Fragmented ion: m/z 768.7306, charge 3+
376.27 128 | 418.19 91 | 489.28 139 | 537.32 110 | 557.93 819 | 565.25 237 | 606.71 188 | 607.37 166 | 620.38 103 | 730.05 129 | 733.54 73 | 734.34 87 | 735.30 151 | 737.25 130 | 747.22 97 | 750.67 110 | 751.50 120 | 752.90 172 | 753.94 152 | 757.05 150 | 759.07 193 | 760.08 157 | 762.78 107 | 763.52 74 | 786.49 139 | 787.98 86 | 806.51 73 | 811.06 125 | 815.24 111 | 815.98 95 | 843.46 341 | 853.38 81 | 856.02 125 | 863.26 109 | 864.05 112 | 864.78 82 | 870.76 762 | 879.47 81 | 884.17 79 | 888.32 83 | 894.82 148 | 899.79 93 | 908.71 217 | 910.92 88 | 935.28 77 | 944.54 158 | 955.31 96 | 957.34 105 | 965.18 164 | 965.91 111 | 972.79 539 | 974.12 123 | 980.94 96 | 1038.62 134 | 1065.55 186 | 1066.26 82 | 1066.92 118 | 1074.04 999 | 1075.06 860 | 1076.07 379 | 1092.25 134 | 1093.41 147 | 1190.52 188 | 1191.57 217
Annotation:
  376.27 y1
  489.28 y2
  620.38 y3
  734.34 y4
  870.76 y14++
  972.79 y16++
  418.19 b2
  565.25 b3
  908.71 b15++
  965.18 b16++
  537.32 a3
  863.26 b6 or y5
  762.78 precursor-H2O+++
Candidates:
1. [TMT6plex]-MGFPSNIVDSAAENMIK[TMT6plex] with a sodium ion in place of a proton (+21.982 Da) (unlocalised) (confidence 90%)
Protein's organism: Mus musculus; Precursor neutral mass: 2303.170 Da

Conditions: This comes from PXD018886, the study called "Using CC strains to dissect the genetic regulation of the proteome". Species of origin: Mus musculus. Digestion was done with trypsin. The mass spectrometer used was Orbitrap Fusion Lumos, with CID as the fragmentation method. MS2 resolution: low (0.5 m/z tolerance).